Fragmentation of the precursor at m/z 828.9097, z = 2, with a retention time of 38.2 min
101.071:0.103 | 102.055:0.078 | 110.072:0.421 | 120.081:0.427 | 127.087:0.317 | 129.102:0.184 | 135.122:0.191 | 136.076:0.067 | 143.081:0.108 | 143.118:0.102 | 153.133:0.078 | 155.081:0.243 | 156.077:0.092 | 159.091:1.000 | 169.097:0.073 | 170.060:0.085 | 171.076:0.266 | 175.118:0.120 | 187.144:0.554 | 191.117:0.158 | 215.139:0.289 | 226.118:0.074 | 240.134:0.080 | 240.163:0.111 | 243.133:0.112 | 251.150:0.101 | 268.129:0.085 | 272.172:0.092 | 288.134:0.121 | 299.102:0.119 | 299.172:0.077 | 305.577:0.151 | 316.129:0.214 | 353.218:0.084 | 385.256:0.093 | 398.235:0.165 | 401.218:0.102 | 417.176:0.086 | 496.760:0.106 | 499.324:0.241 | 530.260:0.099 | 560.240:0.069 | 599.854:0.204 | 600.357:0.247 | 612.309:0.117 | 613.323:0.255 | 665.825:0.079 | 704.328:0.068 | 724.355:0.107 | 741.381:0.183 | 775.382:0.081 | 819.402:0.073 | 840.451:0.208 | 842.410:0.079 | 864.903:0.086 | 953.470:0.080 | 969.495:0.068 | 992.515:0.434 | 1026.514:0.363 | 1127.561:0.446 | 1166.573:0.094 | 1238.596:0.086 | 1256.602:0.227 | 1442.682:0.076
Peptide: TLWETGEVQSQSASK(+6), probability 99%
Mods: a heavy SILAC label on K15 | Chemical formula: C64[13C]6H111N19O27 | Calculated mass: 1655.8098 Da | Mass error: -3.0 ppm | Intensity explained: 47% | Bonds covered: 11 of 14 | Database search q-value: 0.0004 | Source protein: Lymphocyte-specific protein 1 (Lsp1, P19973) | Residues: 256-270 | Measured neutral mass: 1655.805 Da | Order not shown by the fragments: T1-L2, S10-Q11, S12-A13
Fragment ions: 101.07 imm. Q | 102.06 imm. E | 135.12 y1-18 | 153.13 y1 | 159.09 imm. W | 187.14 a2 | 215.14 b2 | 240.16 y2 | 288.13 internal WE-28 | 316.13 internal WE | 398.24 y4 | 401.22 b3 | 417.18 internal WET | 530.26 b4 | 613.32 y6 | 724.36 y7-17 | 741.38 y7 | 840.45 y8 | 969.50 y9 | 1026.51 y10 | 1127.56 y11 | 1238.60 y12-18 | 1256.60 y12 | 1442.68 y13

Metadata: Species of origin: Mus musculus. The proteins were cleaved with trypsin. Fragmentation | HCD.